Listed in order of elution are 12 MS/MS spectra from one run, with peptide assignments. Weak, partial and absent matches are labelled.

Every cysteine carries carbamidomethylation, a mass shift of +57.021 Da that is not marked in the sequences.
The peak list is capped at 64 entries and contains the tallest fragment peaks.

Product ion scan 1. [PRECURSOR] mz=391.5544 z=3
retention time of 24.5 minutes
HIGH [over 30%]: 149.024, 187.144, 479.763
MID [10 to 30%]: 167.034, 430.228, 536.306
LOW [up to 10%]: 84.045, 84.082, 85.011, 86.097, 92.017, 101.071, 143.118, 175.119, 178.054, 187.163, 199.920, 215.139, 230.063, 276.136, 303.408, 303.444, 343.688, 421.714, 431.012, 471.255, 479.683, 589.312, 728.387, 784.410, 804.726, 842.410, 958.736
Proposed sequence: TLVNRTQGQR
Assignment confidence: 99%
Calculated monoisotopic mass: 1171.6422 Da | Cleavages seen: 5 of 9 | Residues whose order the peaks leave open: N4-R5, T6-Q9
Assignments:
y1: 175.119
y5: 589.312
y7²⁺: 430.228
y8²⁺: 479.763
y9²⁺: 536.306
b2: 215.139
y6-NH3: 728.387
y7-NH3²⁺: 421.714
y8-NH3²⁺: 471.255
a2: 187.144
imm. Q-NH3: 84.045
imm. L/I: 86.097
imm. Q: 101.071

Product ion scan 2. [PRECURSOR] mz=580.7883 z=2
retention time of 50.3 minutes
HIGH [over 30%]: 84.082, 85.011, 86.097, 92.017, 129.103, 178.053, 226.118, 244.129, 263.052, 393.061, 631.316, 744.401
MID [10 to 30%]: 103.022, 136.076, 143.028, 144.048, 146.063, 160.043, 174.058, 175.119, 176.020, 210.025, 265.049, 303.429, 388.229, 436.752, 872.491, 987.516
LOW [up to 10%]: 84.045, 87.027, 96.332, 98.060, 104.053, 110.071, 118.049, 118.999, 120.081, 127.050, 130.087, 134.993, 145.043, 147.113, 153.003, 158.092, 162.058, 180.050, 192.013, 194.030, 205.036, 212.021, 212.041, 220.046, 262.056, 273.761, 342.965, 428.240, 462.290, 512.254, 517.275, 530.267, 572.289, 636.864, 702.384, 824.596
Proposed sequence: [+42.0106]-MDKLNENVR
Assignment confidence: 99%
Calculated monoisotopic mass: 1159.5656 Da | Cleavages seen: 7 of 8 | Residues whose order the peaks leave open: N7-V8
Assignments:
y1: 175.119
y3: 388.229
y4: 517.275
y5: 631.316
y6: 744.401
y7: 872.491
y7²⁺: 436.752
y8: 987.516
b1: 174.058
b4: 530.267
y1-NH3: 158.092
y7-NH3²⁺: 428.240
b4-H2O: 512.254
a1: 146.063
imm. E-H2O: 84.045
imm. K-NH3: 84.082
imm. L/I: 86.097
imm. M: 104.053

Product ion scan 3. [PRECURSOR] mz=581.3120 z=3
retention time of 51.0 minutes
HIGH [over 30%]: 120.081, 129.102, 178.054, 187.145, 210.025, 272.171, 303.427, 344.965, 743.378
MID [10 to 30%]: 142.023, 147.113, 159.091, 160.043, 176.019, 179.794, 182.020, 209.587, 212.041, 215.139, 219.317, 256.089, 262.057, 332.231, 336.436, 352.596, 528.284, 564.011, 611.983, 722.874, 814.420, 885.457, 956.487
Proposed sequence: TIITQSAAAAASQQQPR
Assignment confidence: 90%
Calculated monoisotopic mass: 1740.9119 Da | Cleavages seen: 7 of 16 | Residues whose order the peaks leave open: T1-I2, I3-A8, S12-Q13, P16-R17
Assignments:
y2: 272.171
y4: 528.284
y6: 743.378
y7: 814.420
y8: 885.457
y9: 956.487
b2: 215.139
a2: 187.145

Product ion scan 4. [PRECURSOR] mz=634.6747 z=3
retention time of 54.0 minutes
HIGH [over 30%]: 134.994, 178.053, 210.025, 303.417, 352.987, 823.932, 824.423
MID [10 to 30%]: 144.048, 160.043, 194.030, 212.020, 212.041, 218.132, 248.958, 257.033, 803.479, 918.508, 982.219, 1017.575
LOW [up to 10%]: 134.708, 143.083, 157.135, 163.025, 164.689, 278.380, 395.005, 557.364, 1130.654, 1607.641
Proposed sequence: AAIGGSWELVDSEGKVRK
Assignment confidence: 90%
Calculated monoisotopic mass: 1901.0007 Da | Cleavages seen: 6 of 17 | Residues whose order the peaks leave open: G4-E8, S12-K18
Assignments:
y7: 803.479
y8: 918.508
y9: 1017.575
y10: 1130.654
y15²⁺: 823.932
b2: 143.083

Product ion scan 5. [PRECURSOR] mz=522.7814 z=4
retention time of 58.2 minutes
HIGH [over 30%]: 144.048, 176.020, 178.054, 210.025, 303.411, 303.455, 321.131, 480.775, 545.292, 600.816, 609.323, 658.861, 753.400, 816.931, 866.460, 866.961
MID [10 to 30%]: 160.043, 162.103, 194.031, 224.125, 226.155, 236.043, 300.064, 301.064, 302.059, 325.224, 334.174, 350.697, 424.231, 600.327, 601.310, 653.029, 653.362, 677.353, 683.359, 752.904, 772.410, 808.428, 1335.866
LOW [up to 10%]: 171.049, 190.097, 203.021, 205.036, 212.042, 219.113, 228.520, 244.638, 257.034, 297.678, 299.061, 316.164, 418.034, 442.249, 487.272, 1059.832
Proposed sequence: MPKVQSTVQELFGRQPSR
Assignment confidence: 99%
Calculated monoisotopic mass: 2087.0946 Da | Cleavages seen: 11 of 17 | Residues whose order the peaks leave open: P2-K3, S6-T7, G13-R14, Q15-R18
Assignments:
y4: 487.272
y6²⁺: 350.697
y7²⁺: 424.231
y8²⁺: 480.775
y9²⁺: 545.292
y10²⁺: 609.323
y11²⁺: 658.861
y13²⁺: 752.904
y14²⁺: 816.931
y15²⁺: 866.460
y17³⁺: 653.029
b7: 772.410
y6-NH3: 683.359
y10-H2O²⁺: 600.327
y10-NH3²⁺: 600.816
y14-NH3²⁺: 808.428
int. PKV: 325.224
y17³⁺ M+1: 653.362
y15²⁺ M+1: 866.961

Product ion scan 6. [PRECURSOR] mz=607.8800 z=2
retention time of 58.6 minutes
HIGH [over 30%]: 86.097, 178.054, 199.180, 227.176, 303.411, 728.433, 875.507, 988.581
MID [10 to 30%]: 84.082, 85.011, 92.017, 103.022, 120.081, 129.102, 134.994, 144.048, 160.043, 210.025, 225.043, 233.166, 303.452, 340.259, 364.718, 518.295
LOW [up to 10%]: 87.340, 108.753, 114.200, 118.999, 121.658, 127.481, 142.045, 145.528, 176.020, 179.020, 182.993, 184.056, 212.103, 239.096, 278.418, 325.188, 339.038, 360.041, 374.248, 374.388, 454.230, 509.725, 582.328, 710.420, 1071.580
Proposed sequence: LILFPINEKK
Assignment confidence: 90%
Calculated monoisotopic mass: 1213.7434 Da | Cleavages seen: 4 of 9 | Residues whose order the peaks leave open: P5-I6, N7-K10
Assignments:
y4: 518.295
y6: 728.433
y6²⁺: 364.718
y7: 875.507
y8: 988.581
b2: 227.176
b3: 340.259
y1-H2O: 129.102
y6-H2O: 710.420
a2: 199.180
int. PIN: 325.188
int. PINE: 454.230
int. PINEK: 582.328
imm. K-NH3: 84.082
imm. L/I: 86.097
imm. F: 120.081

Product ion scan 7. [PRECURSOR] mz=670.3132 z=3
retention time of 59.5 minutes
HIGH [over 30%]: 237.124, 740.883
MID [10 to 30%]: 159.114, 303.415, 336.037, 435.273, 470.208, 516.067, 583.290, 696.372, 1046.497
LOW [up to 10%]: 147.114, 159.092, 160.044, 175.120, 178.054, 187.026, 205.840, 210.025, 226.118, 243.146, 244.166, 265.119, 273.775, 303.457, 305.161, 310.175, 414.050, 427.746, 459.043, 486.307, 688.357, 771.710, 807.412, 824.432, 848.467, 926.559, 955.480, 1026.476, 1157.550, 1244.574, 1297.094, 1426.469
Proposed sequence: TYEENKSMAMQLLCYK
Assignment confidence: 99%
Calculated monoisotopic mass: 2007.9104 Da | Cleavages seen: 10 of 15 | Residues whose order the peaks leave open: T1-Y2, E3-K6, M8-A9
Assignments:
y1: 147.114
y2: 310.175
y3: 470.208
y4: 583.290
y5: 696.372
y6: 824.432
y7: 955.480
y9: 1157.550
y10: 1244.574
b2: 265.119
y6-NH3: 807.412
a2: 237.124

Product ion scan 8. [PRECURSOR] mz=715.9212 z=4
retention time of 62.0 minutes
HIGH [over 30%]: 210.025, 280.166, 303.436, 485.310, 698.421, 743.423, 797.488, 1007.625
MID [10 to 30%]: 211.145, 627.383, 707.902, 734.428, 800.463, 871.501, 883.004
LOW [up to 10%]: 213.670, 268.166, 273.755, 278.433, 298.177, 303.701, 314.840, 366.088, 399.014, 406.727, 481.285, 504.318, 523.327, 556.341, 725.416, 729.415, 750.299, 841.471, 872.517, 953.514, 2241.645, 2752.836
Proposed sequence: STRAATLVAKATTAAAPVTAPLVAAAPVAAK
Assignment confidence: 90%
Calculated monoisotopic mass: 2859.6546 Da | Cleavages seen: 10 of 30 | Residues whose order the peaks leave open: S1-V8, K10-A15, P17-A20, P21-L22, P27-K31
Assignments:
y5: 485.310
y6: 556.341
y7: 627.383
y8: 698.421
y9: 797.488
y11: 1007.625
y11²⁺: 504.318
b8: 800.463
b9: 871.501
b15²⁺: 707.902
b16²⁺: 743.423
b19-H2O²⁺: 883.004
int. PL: 211.145
int. APV: 268.166
int. PVT-H2O: 280.166
int. PVT: 298.177
int. PLVAAA: 523.327

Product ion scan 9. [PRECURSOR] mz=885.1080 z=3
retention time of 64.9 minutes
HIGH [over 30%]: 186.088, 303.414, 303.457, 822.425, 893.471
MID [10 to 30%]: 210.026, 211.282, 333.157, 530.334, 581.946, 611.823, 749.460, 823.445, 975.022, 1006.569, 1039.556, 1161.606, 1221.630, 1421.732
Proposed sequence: ANFDQEINTAKAESQLAYELQAAK
Assignment confidence: 90%
Calculated monoisotopic mass: 2652.3031 Da | Cleavages seen: 10 of 23 | Residues whose order the peaks leave open: A1-N2, D4-Q5, I7-K11, A12-E13, S14-Q15, Y18-E19, L20-K24
Assignments:
y5: 530.334
y7: 822.425
y8: 893.471
y9: 1006.569
y11: 1221.630
y13: 1421.732
y18²⁺: 975.022
y19²⁺: 1039.556
b2: 186.088
b3: 333.157

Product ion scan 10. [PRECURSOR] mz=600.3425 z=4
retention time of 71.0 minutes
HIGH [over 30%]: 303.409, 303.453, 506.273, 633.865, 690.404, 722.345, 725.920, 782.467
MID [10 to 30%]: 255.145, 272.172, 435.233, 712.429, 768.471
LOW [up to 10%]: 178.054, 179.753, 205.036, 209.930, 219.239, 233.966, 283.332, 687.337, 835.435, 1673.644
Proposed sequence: IREAAIRDVLELALLSEAYPR
Assignment confidence: 90%
Calculated monoisotopic mass: 2397.3380 Da | Cleavages seen: 8 of 20 | Residues whose order the peaks leave open: I1-E11, S16-E17, P20-R21
Assignments:
y2: 272.172
y3: 435.233
y4: 506.273
y6: 722.345
y7: 835.435
b11²⁺: 633.865
b12²⁺: 690.404
b13²⁺: 725.920
b14²⁺: 782.467
y2-NH3: 255.145

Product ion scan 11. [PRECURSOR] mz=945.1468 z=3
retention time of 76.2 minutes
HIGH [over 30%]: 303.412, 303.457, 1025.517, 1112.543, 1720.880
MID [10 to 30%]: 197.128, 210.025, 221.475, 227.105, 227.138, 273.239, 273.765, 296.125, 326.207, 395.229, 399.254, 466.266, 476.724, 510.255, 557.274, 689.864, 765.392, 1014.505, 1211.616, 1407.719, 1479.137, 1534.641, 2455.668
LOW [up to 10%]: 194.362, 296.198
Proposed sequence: [+42.0106]-ALVCALTNEVPESPVVSPYSGAVFER
Assignment confidence: 90%
Calculated monoisotopic mass: 2832.4004 Da | Cleavages seen: 10 of 25 | Residues whose order the peaks leave open: A1-L2, C4-A5, L6-E9, P11-S13, P14-V15, P18-Y19, S20-R26
Assignments:
y7: 765.392
y9: 1025.517
y10: 1112.543
y11: 1211.616
y13: 1407.719
y16: 1720.880
b2: 227.138
b3: 326.207
b5: 557.274
b9: 1014.505
int. VP: 197.128
int. PE: 227.105
int. PVV: 296.198
int. PESPV: 510.255

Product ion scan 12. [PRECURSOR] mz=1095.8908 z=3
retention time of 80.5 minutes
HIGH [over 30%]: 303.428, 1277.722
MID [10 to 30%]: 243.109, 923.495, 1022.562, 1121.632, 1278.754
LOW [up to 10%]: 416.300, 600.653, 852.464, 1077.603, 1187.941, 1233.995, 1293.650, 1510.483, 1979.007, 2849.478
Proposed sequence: VVNQMEQSFMLSTAEAELGVVVAYASDIRK
Assignment confidence: 60%
Assignments:
y3: 416.300
y7: 852.464
y8: 923.495
y9: 1022.562
y10: 1121.632
y12: 1277.722

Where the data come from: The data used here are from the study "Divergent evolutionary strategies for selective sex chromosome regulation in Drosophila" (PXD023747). Sample source (organism): Drosophila virilis. FLAG pull-down; on-bead trypsin digestion, reduction, alkylation, desalting; Ultimate 3000 nanoLC, 15 cm ReproSil C18-AQ column, 50-min acetonitrile gradient; Q Exactive HF, data-dependent top-10 acquisition, label-free. Experimental condition: treatment: FLAG pull-down of MSL2vir-FLAG; extract: anti-FLAG affinity purification, on-bead tryptic digest. The sample was digested using trypsin. Data were collected with HCD fragmentation on Q Exactive HF.